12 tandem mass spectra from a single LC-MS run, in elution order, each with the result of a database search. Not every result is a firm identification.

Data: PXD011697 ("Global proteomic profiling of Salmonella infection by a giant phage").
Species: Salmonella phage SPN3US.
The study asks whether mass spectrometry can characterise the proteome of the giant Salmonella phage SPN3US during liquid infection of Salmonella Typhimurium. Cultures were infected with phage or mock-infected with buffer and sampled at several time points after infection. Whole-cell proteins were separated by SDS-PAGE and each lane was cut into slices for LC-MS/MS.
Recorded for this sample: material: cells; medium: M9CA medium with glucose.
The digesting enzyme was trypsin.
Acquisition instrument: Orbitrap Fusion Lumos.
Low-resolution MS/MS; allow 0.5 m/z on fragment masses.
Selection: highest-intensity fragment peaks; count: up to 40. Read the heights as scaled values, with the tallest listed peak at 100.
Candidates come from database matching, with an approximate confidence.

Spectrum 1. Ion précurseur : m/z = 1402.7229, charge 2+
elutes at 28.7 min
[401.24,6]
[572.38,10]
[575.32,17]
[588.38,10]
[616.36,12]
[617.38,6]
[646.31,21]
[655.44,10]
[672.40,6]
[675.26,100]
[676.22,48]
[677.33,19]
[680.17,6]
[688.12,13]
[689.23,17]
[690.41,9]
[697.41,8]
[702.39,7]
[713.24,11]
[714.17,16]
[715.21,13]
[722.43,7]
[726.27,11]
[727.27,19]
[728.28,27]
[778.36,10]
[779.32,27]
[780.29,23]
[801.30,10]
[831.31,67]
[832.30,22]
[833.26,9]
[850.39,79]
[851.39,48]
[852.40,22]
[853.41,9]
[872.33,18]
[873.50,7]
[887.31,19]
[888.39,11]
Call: unknown

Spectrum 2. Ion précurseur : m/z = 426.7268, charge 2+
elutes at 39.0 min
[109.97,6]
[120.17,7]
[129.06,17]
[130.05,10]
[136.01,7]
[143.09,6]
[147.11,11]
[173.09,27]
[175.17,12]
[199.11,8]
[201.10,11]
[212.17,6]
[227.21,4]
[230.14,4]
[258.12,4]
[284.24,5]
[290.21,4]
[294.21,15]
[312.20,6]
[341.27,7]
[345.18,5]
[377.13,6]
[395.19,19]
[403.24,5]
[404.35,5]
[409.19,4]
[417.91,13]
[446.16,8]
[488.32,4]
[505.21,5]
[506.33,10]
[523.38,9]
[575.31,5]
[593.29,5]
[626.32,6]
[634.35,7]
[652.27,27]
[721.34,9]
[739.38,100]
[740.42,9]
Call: ISEQTFK
Reliability: 99%
Alternatives: none
Explained intensity: 70%; Order not fixed by the main ion series: none
Peak identities:
mz,ion
739.38,y6
652.27,y5
173.09,a2
395.19,y3
129.06,y1-H2O
294.21,y2
417.91,p-H2O++
147.11,y1
201.10,b2
506.33,y4-NH3
721.34,y6-H2O
523.38,y4
740.42,y6 13C
634.35,y5-H2O
120.17,imm(F)
377.13,y3-H2O
312.20,b3-H2O
505.21,y4-H2O

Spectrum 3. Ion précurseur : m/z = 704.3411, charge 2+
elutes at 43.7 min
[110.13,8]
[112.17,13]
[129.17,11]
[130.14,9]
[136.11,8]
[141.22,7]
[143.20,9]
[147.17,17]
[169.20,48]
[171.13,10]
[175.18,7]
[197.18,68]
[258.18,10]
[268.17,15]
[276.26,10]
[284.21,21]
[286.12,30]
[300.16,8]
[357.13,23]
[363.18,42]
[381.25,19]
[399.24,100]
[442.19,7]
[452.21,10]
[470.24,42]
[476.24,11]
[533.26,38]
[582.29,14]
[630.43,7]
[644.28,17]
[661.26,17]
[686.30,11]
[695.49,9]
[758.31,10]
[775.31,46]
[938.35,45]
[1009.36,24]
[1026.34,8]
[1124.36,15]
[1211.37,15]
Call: not identified

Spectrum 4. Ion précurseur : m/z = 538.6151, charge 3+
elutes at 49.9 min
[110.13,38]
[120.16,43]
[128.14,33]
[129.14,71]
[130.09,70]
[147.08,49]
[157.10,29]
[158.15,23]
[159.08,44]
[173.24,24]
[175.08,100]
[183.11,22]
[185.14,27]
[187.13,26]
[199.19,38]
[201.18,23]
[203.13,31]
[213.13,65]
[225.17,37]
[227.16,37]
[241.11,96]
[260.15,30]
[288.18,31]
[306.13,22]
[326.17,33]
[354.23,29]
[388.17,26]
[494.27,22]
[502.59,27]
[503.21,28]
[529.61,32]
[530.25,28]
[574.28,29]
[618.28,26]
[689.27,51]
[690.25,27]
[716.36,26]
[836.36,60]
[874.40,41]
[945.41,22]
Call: TTVSHQQALIDC(cam)LK
Reliability: 60%
Alternatives: none
Peak identities:
mz,ion
175.08,a2
129.14,y1-H2O
147.08,y1
110.13,imm(H)
203.13,b2
260.15,y2
185.14,b2-H2O

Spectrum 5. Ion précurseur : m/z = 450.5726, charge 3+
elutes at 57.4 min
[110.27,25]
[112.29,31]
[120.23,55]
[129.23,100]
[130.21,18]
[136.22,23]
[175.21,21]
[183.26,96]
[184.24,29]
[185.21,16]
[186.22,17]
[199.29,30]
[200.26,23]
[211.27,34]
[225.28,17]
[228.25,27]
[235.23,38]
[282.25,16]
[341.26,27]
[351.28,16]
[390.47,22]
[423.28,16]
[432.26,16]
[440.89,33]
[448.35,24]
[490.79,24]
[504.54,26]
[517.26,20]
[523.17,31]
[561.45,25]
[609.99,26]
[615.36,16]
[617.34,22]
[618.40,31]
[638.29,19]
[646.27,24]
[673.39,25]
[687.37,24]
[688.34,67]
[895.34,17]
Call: no confident match

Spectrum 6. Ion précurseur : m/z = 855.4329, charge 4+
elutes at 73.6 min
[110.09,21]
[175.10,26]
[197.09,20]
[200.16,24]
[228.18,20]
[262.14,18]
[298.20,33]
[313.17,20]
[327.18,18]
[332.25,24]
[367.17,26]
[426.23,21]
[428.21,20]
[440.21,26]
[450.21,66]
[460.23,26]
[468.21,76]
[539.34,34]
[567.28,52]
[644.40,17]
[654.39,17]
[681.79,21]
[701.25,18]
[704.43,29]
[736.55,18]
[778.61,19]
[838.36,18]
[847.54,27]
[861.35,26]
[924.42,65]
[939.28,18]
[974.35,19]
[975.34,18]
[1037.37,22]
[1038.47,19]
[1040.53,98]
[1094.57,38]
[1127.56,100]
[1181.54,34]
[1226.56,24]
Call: no reliable match

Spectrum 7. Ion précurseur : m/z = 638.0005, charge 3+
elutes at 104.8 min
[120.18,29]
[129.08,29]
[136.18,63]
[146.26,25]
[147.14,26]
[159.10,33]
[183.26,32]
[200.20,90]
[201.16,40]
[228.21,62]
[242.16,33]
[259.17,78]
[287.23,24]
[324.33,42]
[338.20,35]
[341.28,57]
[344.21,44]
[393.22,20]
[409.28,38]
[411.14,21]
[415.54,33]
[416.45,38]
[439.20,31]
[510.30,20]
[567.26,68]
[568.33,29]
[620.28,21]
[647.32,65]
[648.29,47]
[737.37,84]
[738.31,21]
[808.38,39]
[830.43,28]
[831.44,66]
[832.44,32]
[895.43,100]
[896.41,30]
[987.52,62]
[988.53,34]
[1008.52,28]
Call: none found

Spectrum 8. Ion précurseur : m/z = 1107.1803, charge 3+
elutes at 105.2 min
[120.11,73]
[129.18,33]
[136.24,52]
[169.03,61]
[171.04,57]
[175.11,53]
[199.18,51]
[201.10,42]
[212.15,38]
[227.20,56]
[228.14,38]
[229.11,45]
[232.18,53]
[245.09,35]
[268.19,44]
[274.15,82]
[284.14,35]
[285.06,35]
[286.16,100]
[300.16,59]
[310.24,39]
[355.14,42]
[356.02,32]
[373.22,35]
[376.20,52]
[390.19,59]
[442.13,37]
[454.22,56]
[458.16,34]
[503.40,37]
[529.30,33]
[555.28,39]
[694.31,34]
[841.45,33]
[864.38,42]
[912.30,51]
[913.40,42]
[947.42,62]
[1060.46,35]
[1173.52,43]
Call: unknown

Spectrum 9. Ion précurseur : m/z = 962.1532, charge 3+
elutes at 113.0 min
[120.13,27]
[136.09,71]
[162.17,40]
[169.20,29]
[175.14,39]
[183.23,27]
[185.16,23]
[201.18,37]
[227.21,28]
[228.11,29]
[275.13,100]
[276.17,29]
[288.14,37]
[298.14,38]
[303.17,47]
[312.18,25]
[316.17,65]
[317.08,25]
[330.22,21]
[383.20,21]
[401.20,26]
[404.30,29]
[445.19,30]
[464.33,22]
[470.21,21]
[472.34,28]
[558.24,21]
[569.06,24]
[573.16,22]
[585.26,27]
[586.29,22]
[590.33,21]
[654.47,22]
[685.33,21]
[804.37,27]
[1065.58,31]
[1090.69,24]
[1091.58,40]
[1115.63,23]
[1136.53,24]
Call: no reliable match

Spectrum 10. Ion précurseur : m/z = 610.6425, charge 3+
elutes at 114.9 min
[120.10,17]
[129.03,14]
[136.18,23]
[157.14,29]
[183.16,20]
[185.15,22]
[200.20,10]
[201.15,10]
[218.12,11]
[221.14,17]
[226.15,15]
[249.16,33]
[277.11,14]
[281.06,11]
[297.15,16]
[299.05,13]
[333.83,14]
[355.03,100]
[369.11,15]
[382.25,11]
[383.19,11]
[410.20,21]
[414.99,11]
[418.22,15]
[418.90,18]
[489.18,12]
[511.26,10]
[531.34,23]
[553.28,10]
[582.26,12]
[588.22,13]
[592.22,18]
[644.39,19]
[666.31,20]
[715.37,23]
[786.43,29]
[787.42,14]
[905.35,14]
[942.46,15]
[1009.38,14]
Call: unknown

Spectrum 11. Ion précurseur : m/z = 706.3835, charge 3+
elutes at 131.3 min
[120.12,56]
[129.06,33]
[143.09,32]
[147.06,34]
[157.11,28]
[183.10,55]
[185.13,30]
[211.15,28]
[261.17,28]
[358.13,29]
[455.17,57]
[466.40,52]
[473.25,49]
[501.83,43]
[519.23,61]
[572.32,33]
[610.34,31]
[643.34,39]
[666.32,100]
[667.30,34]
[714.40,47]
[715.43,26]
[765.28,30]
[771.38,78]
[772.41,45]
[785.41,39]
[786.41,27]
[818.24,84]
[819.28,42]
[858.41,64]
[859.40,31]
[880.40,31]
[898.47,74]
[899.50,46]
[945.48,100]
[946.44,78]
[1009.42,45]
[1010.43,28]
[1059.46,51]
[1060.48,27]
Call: LM(ox)EEEGILAGISSGAAVAAALK
Reliability: 90%
Alternatives: none
Explained intensity: 55%; Order not fixed by the main ion series: L1-M2, E5-I7, L8-G10, A18-L21
Peak identities:
mz,ion
945.48,y11
818.24,b7
771.38,y9
946.44,y11 13C
858.41,y10
519.23,b4
1059.46,b10
473.25,y5
714.40,y8
772.41,y9 13C
819.28,b7 13C
643.34,y7
147.06,y1
572.32,y6
129.06,y1-H2O
859.40,y10 13C
358.13,y8++
157.11,y3-H2O++
261.17,b2
1060.48,b10 13C
715.43,y8 13C

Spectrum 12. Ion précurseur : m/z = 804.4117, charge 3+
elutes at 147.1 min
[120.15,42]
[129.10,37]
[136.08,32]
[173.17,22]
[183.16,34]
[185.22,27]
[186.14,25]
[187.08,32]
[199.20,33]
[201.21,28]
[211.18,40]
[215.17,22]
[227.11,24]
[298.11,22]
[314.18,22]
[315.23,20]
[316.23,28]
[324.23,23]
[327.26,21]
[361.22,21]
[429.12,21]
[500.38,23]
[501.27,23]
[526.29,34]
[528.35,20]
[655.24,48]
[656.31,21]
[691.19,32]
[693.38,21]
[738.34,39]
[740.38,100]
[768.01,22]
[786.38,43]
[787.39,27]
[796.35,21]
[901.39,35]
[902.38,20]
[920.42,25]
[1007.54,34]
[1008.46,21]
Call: unassigned